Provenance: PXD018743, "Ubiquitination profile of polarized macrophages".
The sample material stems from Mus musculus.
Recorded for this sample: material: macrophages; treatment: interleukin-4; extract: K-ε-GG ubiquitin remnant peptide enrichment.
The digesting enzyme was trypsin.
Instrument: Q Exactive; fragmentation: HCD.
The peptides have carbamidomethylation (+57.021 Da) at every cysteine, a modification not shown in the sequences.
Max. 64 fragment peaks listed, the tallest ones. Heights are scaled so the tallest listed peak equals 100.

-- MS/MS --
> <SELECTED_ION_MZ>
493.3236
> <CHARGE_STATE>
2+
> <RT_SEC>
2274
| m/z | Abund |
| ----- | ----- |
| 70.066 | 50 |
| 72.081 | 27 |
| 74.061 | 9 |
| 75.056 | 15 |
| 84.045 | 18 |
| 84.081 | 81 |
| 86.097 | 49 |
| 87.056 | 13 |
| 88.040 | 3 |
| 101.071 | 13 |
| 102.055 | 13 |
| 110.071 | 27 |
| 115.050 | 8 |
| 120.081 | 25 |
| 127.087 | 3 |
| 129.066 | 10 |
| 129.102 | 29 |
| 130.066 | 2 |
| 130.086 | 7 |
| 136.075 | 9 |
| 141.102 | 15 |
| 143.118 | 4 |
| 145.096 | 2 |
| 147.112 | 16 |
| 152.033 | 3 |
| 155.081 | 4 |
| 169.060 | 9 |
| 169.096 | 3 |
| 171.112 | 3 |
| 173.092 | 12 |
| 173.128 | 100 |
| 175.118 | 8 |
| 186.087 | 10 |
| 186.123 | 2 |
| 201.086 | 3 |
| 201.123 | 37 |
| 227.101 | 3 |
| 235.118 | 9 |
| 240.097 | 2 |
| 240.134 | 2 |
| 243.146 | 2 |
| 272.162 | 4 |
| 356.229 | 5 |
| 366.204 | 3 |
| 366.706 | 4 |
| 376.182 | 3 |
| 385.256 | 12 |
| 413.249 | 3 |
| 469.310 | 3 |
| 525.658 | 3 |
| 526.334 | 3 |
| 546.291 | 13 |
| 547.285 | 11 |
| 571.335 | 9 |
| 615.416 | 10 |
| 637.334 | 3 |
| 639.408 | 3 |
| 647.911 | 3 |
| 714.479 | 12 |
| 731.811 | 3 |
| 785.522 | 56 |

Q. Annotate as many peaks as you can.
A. y1 at 147.112, y4 at 615.416, y5 at 714.479, y6 at 785.522, b2 at 201.123, b3 at 272.162, y1-H2O at 129.102, y1-NH3 at 130.086, a1 at 74.061, a2 at 173.128, int. AVK[GG] at 413.249, int. K[GG]IL at 469.310, int. AVK[GG]I at 526.334, imm(V) at 72.081, imm(K-NH3) at 84.081, imm(L/I) at 86.097

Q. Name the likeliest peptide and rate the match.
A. TVAVK[GG]ILK (0.95)

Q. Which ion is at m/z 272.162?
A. The annotation at m/z 272.162 is b3, which stands for the first 3 residues (TVA), charge 1+.

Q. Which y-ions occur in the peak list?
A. y1, y4, y5 and y6.

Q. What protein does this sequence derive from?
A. Tyrosine-protein kinase SYK (Syk, P48025), residues 392 to 399.

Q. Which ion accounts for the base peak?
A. The peak at m/z 173.128 is assigned to a2, which represents the first 2 residues (TV), charge 1+, minus CO.